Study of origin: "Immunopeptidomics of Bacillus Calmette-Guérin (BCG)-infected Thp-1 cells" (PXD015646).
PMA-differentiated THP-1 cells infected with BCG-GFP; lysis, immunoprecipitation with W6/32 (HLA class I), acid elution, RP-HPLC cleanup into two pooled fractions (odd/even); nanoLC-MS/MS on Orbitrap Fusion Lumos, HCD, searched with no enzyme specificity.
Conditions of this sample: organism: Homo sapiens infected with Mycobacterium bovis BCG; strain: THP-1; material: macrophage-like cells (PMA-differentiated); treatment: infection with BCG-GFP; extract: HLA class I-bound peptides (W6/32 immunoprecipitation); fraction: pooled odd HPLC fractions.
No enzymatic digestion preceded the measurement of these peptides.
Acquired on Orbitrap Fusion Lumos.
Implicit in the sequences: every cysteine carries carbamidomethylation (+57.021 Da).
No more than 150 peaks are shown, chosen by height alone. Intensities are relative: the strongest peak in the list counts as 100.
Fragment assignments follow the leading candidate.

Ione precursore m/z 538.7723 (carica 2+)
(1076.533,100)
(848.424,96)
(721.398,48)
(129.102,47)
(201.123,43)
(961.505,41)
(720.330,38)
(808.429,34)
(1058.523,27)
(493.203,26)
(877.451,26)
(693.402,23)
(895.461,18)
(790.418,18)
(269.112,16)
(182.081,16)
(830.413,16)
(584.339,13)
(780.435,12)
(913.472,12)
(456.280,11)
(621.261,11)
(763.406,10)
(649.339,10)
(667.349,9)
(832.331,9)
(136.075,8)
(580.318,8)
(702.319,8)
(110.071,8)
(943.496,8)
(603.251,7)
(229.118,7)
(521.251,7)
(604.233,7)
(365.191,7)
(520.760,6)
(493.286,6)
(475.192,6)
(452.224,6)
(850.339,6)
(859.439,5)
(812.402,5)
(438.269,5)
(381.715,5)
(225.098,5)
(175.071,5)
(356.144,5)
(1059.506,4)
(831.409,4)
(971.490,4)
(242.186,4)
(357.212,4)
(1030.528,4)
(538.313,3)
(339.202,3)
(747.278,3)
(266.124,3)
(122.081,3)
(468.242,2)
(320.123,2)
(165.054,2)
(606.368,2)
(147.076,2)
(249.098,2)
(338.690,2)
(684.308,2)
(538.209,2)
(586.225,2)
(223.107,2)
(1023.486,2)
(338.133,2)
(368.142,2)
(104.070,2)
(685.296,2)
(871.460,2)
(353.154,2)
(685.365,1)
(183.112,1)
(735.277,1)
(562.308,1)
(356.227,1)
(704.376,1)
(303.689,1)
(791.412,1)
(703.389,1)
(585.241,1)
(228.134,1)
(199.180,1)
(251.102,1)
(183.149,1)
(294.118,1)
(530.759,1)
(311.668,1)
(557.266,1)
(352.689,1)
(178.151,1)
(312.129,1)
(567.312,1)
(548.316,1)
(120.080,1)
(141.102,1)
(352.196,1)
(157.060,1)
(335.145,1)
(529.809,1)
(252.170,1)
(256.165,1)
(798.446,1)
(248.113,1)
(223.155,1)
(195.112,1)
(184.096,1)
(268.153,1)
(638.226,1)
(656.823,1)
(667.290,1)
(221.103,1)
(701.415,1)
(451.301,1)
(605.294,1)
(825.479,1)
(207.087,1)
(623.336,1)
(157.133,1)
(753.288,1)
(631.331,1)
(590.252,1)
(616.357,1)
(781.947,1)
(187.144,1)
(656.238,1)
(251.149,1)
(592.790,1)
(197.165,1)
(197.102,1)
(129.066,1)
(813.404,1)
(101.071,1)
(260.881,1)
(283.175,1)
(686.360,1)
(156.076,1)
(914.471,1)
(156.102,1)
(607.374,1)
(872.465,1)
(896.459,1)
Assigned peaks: 182.081 y1, 269.112 y2, 356.144 y3, 493.203 y4, 621.261 y5, 720.330 y6, 848.424 y7, 961.505 y8, 229.118 b2, 357.212 b3, 456.280 b4, 584.339 b5, 721.398 b6, 808.429 b7, 895.461 b8, 251.102 y2-18, 338.133 y3-18, 475.192 y4-18, 603.251 y5-18, 604.233 y5-17, 702.319 y6-18, 830.413 y7-18, 943.496 y8-18, 339.202 b3-18, 438.269 b4-18, 567.312 b5-17, 703.389 b6-18, 704.376 b6-17, 352.196 b6-18^2, 352.689 b6-17^2, 790.418 b7-18, 877.451 b8-18, 201.123 a2, 693.402 a6, 780.435 a7, 1076.533 p, 147.076 internal SS-28, 157.060 internal SS-18, 175.071 internal SS, 197.102 internal HS-28, 207.087 internal HS-18, 225.098 internal HS, 228.134 internal VQ, 242.186 internal LK, 266.124 internal QH, 294.118 internal HSS-18, 312.129 internal HSS, 335.145 internal QHS-18, 353.154 internal QHS, 356.227 internal KVQ, 365.191 internal VQH, 452.224 internal VQHS, 493.286 internal KVQH, 101.071 Q immonium, 110.071 H immonium, 136.075 Y immonium, 831.409 y7-18 M+1, 896.459 b8 M+1
Hits:
#1 DLKVQHSSY (99%)
Formula: C47H73N13O16 | Mass error: +0.2 ppm | Cleavages seen: 8 of 8 | From protein: Programmed cell death 1 ligand 1 (CD274, Q9NZQ7) | Residues: 73-81 | Observed mass: 1075.530 Da | Order not shown by the fragments: none